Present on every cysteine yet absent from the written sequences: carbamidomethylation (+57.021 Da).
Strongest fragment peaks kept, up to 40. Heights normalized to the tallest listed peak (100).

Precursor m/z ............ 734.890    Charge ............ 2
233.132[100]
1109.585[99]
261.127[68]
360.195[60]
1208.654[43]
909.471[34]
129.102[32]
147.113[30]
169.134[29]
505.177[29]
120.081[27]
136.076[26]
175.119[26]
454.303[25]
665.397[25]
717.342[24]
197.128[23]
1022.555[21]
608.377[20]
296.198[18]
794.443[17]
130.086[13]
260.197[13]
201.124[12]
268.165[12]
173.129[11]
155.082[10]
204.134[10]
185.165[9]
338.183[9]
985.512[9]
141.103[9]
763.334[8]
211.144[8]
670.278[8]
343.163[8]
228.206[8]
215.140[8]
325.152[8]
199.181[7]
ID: M(+15.99)LVSLDEGPGPPIK
Posterior probability: 0.99
Modified residues: oxidation on M1
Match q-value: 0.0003
Precursor neutral mass: 1467.765 Da
Fragment ions: 129.102: y1-H2O | 130.086: y1-NH3 | 147.113: y1 | 155.082: int. GP | 173.129: int. SL-CO | 197.128: b2-CH4SO | 201.124: int. SL | 211.144: int. PI | 233.132: a2 | 260.197: y2 | 261.127: b2 | 296.198: b3-CH4SO | 360.195: b3 | 454.303: y4 | 608.377: y6 | 665.397: y7 | 794.443: y8 | 909.471: y9 | 1022.555: y10 | 1109.585: y11 | 1208.654: y12

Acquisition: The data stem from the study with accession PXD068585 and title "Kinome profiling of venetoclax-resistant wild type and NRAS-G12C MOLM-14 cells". Species: Homo sapiens. The study asks how acute myeloid leukemia cells become resistant to venetoclax and gilteritinib, with RAS pathway stimulation as the suspected cause. Kinome profiling by multiplexed kinase inhibitor bead enrichment compared MOLM-14 cells with wild type or G12C-mutant NRAS, either treatment-naive or venetoclax resistant. Conditions of this sample: strain: MOLM-14; material: cells; genotype: NRAS G12C; extract: multiplexed kinase inhibitor bead enrichment. enzyme=trypsin. The peptide ions were fragmented by HCD; the mass spectrometer was Q Exactive HF.